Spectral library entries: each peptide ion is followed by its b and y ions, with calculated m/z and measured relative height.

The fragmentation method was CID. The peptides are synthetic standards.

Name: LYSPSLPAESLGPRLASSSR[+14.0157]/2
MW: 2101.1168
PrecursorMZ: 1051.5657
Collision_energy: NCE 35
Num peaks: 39
363.20 20 y(3)+
364.19 30 b(3)+
450.23 60 y(4)+
521.27 140 y(5)+
529.31 40 y(10)++
548.27 60 b(5)+
572.83 579 y(11)++
634.35 200 y(6)+
637.35 80 y(12)++
661.36 60 b(6)+
672.87 20 y(13)++
721.39 250 y(14)++
758.41 10 b(7)+
777.93 320 y(15)++
790.45 70 y(7)+
791.44 20 b(15)++
821.45 50 y(16)++
826.95 40 b(16)++
829.45 30 b(8)+
870.47 999 b(17)++
887.51 70 y(8)+
913.49 450 y(18)++
913.99 40 b(18)++
944.53 160 y(9)+
957.50 20 b(19)++
958.49 100 b(9)+
995.02 140 y(19)++
1144.64 330 y(11)+
1158.60 40 b(11)+
1273.69 20 y(12)+
1312.68 20 b(13)+
1441.78 180 y(14)+
1468.78 60 b(14)+
1554.86 30 y(15)+
1581.86 40 b(15)+
1652.90 60 b(16)+
1739.93 50 b(17)+
1826.96 20 b(18)+
1914.00 160 b(19)+

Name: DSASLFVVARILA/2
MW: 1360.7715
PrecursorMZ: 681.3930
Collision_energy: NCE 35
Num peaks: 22
203.07 40 b(2)+
316.22 60 y(3)+
472.32 110 y(4)+
474.22 30 b(5)+
501.33 20 y(9)++
523.79 559 b(10)++
543.36 100 y(5)+
544.84 30 y(10)++
580.33 999 b(11)++
621.29 60 b(6)+
623.88 120 y(12)++
636.87 969 b(12)++
642.43 120 y(6)+
720.36 60 b(7)+
741.50 80 y(7)+
819.42 60 b(8)+
888.57 140 y(8)+
890.46 90 b(9)+
1001.65 20 y(9)+
1046.56 230 b(10)+
1088.68 30 y(10)+
1159.65 549 b(11)+

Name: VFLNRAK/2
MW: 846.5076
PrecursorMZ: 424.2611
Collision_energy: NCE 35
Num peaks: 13
147.11 30 y(1)+
218.15 20 y(2)+
247.14 320 b(2)+
301.19 170 y(5)++
351.21 10 b(6)++
360.23 50 b(3)+
374.73 599 y(6)++
474.27 10 b(4)+
488.29 270 y(4)+
601.38 999 y(5)+
630.37 30 b(5)+
701.41 90 b(6)+
748.45 110 y(6)+

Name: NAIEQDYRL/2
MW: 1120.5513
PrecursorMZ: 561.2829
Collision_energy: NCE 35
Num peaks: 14
186.09 110 b(2)+
288.20 121 y(2)+
299.17 604 b(3)+
428.21 154 b(4)+
451.27 263 y(3)+
468.74 187 y(7)++
495.74 746 b(8)++
504.26 44 y(8)++
566.29 33 y(4)+
671.30 121 b(6)+
694.35 285 y(5)+
823.39 999 y(6)+
834.36 44 b(7)+
936.48 384 y(7)+

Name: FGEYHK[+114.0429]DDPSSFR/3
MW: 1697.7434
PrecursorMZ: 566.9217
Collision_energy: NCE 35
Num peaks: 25
175.12 10 y(1)+
205.10 50 b(2)+
297.16 460 y(5)++
322.19 20 y(2)+
334.14 50 b(3)+
354.67 30 y(6)++
409.22 90 y(3)+
438.70 60 b(6)++
496.25 480 y(4)+
497.20 80 b(4)+
533.25 100 y(8)++
553.73 879 b(8)++
593.30 999 y(5)+
601.78 150 y(9)++
634.26 70 b(5)+
645.77 30 b(10)++
683.31 210 y(10)++
689.29 20 b(11)++
708.33 110 y(6)+
747.83 240 y(11)++
762.82 20 b(12)++
776.34 480 y(12)++
823.36 50 y(7)+
991.43 20 b(7)+
1106.45 170 b(8)+

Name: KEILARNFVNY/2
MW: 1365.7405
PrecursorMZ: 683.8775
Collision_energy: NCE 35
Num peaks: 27
258.14 60 b(2)+
278.18 30 b(5)++
296.12 230 y(2)+
356.23 40 b(6)++
371.23 110 b(3)+
395.19 60 y(3)+
413.25 20 b(7)++
442.22 60 y(7)++
484.31 140 b(4)+
486.78 90 b(8)++
498.77 40 y(8)++
536.32 679 b(9)++
542.26 40 y(4)+
555.35 120 b(5)+
593.34 999 b(10)++
619.83 80 y(10)++
656.30 140 y(5)+
711.45 90 b(6)+
812.40 210 y(6)+
825.49 80 b(7)+
883.44 400 y(7)+
972.56 230 b(8)+
996.53 380 y(8)+
1071.63 799 b(9)+
1109.61 360 y(9)+
1185.67 50 b(10)+
1238.65 420 y(10)+

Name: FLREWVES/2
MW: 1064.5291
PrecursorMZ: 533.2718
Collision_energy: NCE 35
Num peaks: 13
235.09 90 y(2)+
261.16 90 b(2)+
334.16 40 y(3)+
416.23 80 b(6)++
417.26 100 b(3)+
480.75 999 b(7)++
520.24 20 y(4)+
546.30 50 b(4)+
649.28 20 y(5)+
732.38 100 b(5)+
805.38 170 y(6)+
831.45 559 b(6)+
960.49 80 b(7)+

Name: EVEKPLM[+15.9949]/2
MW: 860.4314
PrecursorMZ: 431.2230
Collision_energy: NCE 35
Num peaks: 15
166.05 210 y(1)+
229.12 50 b(2)+
243.63 20 b(4)++
252.65 50 y(4)++
279.14 20 y(2)+
317.17 110 y(5)++
348.70 90 b(6)++
358.16 150 b(3)+
366.70 30 y(6)++
376.19 999 y(3)+
486.26 30 b(4)+
504.29 480 y(4)+
633.33 200 y(5)+
696.39 30 b(6)+
732.40 10 y(6)+

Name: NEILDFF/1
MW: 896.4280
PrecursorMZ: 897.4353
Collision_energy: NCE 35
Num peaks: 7
313.15 40 y(2)+
357.18 290 b(3)+
470.26 130 b(4)+
541.27 100 y(4)+
585.29 270 b(5)+
654.35 130 y(5)+
732.36 999 b(6)+

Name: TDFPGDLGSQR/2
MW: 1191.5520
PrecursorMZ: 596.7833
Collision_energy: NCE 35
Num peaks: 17
217.08 50 b(2)+
364.15 220 b(3)+
390.21 30 y(3)+
415.21 420 y(8)++
447.23 160 y(4)+
461.20 40 b(4)+
488.75 999 y(9)++
518.22 10 b(5)+
546.26 10 y(10)++
560.32 90 y(5)+
633.25 40 b(6)+
675.34 30 y(6)+
732.36 100 y(7)+
746.34 70 b(7)+
803.36 20 b(8)+
829.42 979 y(8)+
976.48 70 y(9)+

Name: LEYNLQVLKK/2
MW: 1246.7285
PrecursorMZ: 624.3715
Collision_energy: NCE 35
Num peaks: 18
243.13 152 b(2)+
275.21 65 y(2)+
388.29 65 y(3)+
406.20 33 b(3)+
487.36 98 y(4)+
503.31 999 y(8)++
520.24 43 b(4)+
567.83 217 y(9)++
615.42 380 y(5)+
633.32 33 b(5)+
728.50 152 y(6)+
761.38 22 b(6)+
842.55 239 y(7)+
860.45 271 b(7)+
973.54 87 b(8)+
1005.61 500 y(8)+
1101.63 119 b(9)+
1134.65 22 y(9)+

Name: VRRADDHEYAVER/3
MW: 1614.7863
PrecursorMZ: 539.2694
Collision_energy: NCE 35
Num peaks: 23
175.12 30 y(1)+
206.64 20 b(3)++
299.67 290 b(5)++
357.19 999 b(6)++
403.23 30 y(3)+
412.28 10 b(3)+
425.72 30 b(7)++
452.22 70 y(7)++
474.27 30 y(4)+
483.32 10 b(4)+
490.24 30 b(8)++
509.73 20 y(8)++
571.77 20 b(9)++
598.34 30 b(5)+
607.29 30 b(10)++
637.33 100 y(5)+
656.82 20 b(11)++
680.82 10 y(11)++
713.37 50 b(6)+
721.34 150 b(12)++
766.37 40 y(6)+
903.43 480 y(7)+
1018.46 60 y(8)+

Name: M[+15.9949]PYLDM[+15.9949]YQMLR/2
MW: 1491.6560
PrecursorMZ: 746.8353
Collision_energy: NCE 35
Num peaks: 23
245.10 88 b(2)+
288.20 175 y(2)+
408.16 175 b(3)+
419.24 298 y(3)+
429.20 88 y(6)++
486.72 70 y(7)++
521.24 193 b(4)+
543.26 140 y(8)++
547.30 228 y(4)+
624.79 438 y(9)++
636.27 140 b(5)+
673.32 298 y(10)++
710.37 368 y(5)+
783.31 35 b(6)+
857.40 315 y(6)+
946.37 53 b(7)+
972.43 999 y(7)+
1074.43 88 b(8)+
1085.51 596 y(8)+
1205.47 105 b(9)+
1248.58 263 y(9)+
1318.55 175 b(10)+
1345.63 53 y(10)+

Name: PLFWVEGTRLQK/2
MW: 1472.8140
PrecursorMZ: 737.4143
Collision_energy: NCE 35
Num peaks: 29
211.14 40 b(2)+
275.17 20 y(2)+
351.72 20 y(6)++
358.21 310 b(3)+
388.26 110 y(3)+
416.24 30 y(7)++
465.77 50 y(8)++
543.79 100 b(9)++
544.29 90 b(4)+
544.36 629 y(4)+
558.81 130 y(9)++
600.33 80 b(10)++
632.35 989 y(10)++
643.36 350 b(5)+
645.40 150 y(5)+
664.36 330 b(11)++
688.89 200 y(11)++
702.43 739 y(6)+
772.40 280 b(6)+
829.42 90 b(7)+
831.47 999 y(7)+
930.47 70 b(8)+
930.54 869 y(8)+
1086.57 250 b(9)+
1116.62 689 y(9)+
1199.66 310 b(10)+
1263.68 180 y(10)+
1327.72 230 b(11)+
1376.77 190 y(11)+